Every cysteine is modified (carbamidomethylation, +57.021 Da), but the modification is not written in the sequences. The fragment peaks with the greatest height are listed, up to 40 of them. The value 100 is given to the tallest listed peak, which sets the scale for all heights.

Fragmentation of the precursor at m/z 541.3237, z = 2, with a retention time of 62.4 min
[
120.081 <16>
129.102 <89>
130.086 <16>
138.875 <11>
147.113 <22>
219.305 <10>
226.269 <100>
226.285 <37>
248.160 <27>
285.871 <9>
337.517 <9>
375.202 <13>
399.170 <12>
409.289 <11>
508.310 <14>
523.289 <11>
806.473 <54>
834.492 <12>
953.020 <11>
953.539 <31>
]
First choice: KFANLFLTK
How sure: 0.99
Other possibilities: nothing close
Molecular formula: C53H84N12O12 | Cleavages seen: 5 of 8 | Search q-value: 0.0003 | From protein: Small ribosomal subunit protein uS3c (rps3, Q08365) | Taxon: Chlamydomonas reinhardtii | Precursor neutral mass: 1080.633 Da
Matched peaks:
[
120.081 <16> F immonium
129.102 <89> y1-H2O
130.086 <16> y1-NH3
138.875 <11> n/a
147.113 <22> y1
219.305 <10> n/a
226.269 <100> n/a
226.285 <37> n/a
248.160 <27> y2
285.871 <9> n/a
337.517 <9> n/a
375.202 <13> internal-NLF
399.170 <12> n/a
409.289 <11> n/a
508.310 <14> y4
523.289 <11> n/a
806.473 <54> y7
834.492 <12> b7
953.020 <11> n/a
953.539 <31> y8
]

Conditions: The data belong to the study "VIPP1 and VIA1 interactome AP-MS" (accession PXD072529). Species in the dataset: Synechocystis sp. PCC 6803 and Chlamydomonas reinhardtii. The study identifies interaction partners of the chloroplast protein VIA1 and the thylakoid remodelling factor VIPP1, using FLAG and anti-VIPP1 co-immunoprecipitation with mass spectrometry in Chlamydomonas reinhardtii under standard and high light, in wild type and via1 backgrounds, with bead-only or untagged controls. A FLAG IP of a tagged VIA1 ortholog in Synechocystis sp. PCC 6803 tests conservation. Sample details: extract: co-immunoprecipitation eluate, in-gel trypsin digest. Proteins were cut into peptides with trypsin. Which fragmentation method? HCD.